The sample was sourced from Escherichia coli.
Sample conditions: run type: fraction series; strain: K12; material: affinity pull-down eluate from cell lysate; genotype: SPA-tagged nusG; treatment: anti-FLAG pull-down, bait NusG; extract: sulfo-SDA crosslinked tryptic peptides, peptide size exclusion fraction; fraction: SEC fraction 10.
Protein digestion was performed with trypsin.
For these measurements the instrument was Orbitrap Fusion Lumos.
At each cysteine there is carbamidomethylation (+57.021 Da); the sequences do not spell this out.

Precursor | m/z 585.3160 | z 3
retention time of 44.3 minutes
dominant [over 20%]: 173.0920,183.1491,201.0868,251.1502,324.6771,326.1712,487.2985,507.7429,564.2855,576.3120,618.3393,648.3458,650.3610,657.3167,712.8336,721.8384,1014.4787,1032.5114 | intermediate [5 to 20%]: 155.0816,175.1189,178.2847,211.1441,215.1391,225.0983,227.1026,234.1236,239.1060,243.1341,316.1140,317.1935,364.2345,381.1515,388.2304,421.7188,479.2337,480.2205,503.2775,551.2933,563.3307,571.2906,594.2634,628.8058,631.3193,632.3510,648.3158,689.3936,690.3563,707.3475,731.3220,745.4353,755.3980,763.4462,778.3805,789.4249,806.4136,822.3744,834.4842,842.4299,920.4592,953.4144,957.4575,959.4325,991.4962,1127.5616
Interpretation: LHLAQSLANGTPYVNR
Probability: 0.99
PTMs: none | Formula: C77H124N24O23 | Monoisotopic mass: 1752.9271 Da | Mass error: -0.5 ppm | Cleavages seen: 12 of 15 | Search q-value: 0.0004 | From protein: HTH-type transcriptional regulator HexR (hexR, P46118) | Protein positions: 68-83 | Organism: Escherichia coli | Measured neutral mass: 1752.926 Da | Residues whose order the peaks leave open: L1-H2, A4-Q5, V14-N15
Labelled peaks:
* 175.1189 = y(1)
* 251.1502 = b(2)
* 324.6771 = y(5)²⁺
* 364.2345 = b(3)
* 388.2304 = y(3)
* 503.2775 = b(10)²⁺
* 551.2933 = y(4)
* 563.3307 = b(5)
* 631.3193 = y(5)-NH3
* 632.3510 = b(6)-H2O
* 648.3458 = y(5)
* 650.3610 = b(6)
* 745.4353 = b(7)-H2O
* 763.4462 = b(7)
* 806.4136 = y(7)
* 834.4842 = b(8)
* 920.4592 = y(8)
* 991.4962 = y(9)